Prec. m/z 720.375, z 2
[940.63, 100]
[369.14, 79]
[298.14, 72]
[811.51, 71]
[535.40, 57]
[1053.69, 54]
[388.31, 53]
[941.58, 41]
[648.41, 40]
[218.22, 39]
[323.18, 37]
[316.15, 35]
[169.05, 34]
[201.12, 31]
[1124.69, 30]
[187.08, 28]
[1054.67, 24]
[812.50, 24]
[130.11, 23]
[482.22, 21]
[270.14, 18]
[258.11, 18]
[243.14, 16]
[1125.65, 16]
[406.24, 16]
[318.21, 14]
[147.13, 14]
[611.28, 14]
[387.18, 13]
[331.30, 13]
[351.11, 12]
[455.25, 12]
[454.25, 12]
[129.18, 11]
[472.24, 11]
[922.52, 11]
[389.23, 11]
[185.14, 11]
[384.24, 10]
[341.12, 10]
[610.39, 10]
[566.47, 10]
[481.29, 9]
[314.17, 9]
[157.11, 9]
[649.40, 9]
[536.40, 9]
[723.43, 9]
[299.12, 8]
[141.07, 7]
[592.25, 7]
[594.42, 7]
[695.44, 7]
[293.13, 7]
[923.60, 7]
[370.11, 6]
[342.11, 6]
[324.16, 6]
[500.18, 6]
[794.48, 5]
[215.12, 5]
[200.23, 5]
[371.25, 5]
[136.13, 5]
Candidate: EGEALEYLFGIAK, 99%
PTMs: none
Formula: C67H102N14O21
Source protein: UspA domain protein (Ccel_2423, B8I5L7)
Protein positions: 53-65
Observed mass: 1438.735 Da
Order not shown by the fragments: E1-G2
Assignments:
[940.63, 100] (y8)
[369.14, 79] (b4-H2O)
[298.14, 72] (b3-H2O)
[811.51, 71] (y7)
[535.40, 57] (y5)
[1053.69, 54] (y9)
[388.31, 53] (y4)
[941.58, 41] (y8 iso1)
[648.41, 40] (y6)
[218.22, 39] (y2)
[323.18, 37] (unassigned)
[316.15, 35] (b3)
[169.05, 34] (b2-H2O)
[201.12, 31] (unassigned)
[1124.69, 30] (y10)
[187.08, 28] (b2)
[1054.67, 24] (y9 iso1)
[812.50, 24] (y7 iso1)
[130.11, 23] (y1-NH3)
[482.22, 21] (b5-H2O)
[270.14, 18] (unassigned)
[258.11, 18] (unassigned)
[243.14, 16] (unassigned)
[1125.65, 16] (y10 iso1)
[406.24, 16] (y7++)
[318.21, 14] (unassigned)
[147.13, 14] (y1)
[611.28, 14] (b6-H2O)
[387.18, 13] (b4)
[331.30, 13] (y3)
[351.11, 12] (unassigned)
[455.25, 12] (unassigned)
[454.25, 12] (unassigned)
[129.18, 11] (y1-H2O)
[472.24, 11] (a5)
[922.52, 11] (y8-H2O)
[389.23, 11] (y4 iso1)
[185.14, 11] (unassigned)
[384.24, 10] (unassigned)
[341.12, 10] (unassigned)
[610.39, 10] (unassigned)
[566.47, 10] (unassigned)
[481.29, 9] (unassigned)
[314.17, 9] (y3-NH3)
[157.11, 9] (unassigned)
[649.40, 9] (y6 iso1)
[536.40, 9] (y5 iso1)
[723.43, 9] (unassigned)
[299.12, 8] (unassigned)
[141.07, 7] (unassigned)
[592.25, 7] (unassigned)
[594.42, 7] (unassigned)
[695.44, 7] (unassigned)
[293.13, 7] (unassigned)
[923.60, 7] (unassigned)
[370.11, 6] (b4-H2O iso1)
[342.11, 6] (unassigned)
[324.16, 6] (unassigned)
[500.18, 6] (b5)
[794.48, 5] (y7-NH3)
[215.12, 5] (unassigned)
[200.23, 5] (y2-H2O)
[371.25, 5] (unassigned)
[136.13, 5] (Imm-Y)

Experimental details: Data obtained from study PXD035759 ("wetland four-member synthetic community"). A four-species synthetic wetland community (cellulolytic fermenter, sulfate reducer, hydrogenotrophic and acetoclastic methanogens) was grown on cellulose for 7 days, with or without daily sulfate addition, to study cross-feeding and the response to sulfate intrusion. Sample details: organism: Ruminiclostridium cellulolyticum + Desulfovibrio vulgaris + Methanospirillum hungatei + Methanosaeta concilii; strain: H10 + Hildenborough + JF-1 + GP6; material: cells (quad-culture cell pellet); medium: modified VM medium with 10 g/L cellulose. The protease here was trypsin. Peptides were fragmented with HCD and the spectra were recorded on LTQ Orbitrap Elite. The fragment scans are low resolution (about ±0.5 m/z).